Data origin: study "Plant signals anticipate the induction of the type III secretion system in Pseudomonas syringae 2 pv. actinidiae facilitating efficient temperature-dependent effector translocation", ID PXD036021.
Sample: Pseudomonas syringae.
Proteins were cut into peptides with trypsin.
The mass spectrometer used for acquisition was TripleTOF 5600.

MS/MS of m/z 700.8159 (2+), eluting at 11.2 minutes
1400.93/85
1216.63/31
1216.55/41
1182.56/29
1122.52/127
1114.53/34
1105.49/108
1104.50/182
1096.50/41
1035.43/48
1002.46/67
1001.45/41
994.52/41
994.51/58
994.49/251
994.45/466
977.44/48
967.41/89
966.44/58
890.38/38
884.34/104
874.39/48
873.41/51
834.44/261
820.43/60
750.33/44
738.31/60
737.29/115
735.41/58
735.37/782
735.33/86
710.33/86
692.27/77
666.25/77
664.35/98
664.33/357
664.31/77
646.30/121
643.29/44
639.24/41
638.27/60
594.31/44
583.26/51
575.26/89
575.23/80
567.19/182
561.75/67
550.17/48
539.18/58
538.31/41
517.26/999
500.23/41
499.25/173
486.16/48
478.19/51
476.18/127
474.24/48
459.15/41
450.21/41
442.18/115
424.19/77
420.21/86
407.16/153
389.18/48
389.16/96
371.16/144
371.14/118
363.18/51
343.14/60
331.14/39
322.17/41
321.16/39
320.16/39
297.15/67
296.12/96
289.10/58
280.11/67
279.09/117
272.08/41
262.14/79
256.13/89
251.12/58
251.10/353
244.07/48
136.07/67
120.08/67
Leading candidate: DYQC[Carbamidomethyl]VAFPGTDK
Est. probability: 0.99
PTMs: carbamidomethylation on C4 | Precursor error: +6.7 ppm | Intensity explained: 57% | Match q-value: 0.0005 | Measured neutral mass: 1399.617 Da
Peak identities:
517.26: y5
735.37: y7
994.45: y9
664.33: y6
251.10: a2
834.44: y8
567.19: b4
1104.50: y10-H2O
499.25: y5-H2O
407.16: b3
1122.52: y10
279.09: b2
737.29: b6
1105.49: y10-NH3
884.34: b7
256.13: internal PGT
420.21: y4
262.14: y2
666.25: b5
120.08: immonium F
136.07: immonium Y
561.75: y10 2+
977.44: y9-NH3
550.17: b4-NH3
643.29: y11 2+
500.23: y5-NH3
331.14: internal C[Carbamidomethyl]VA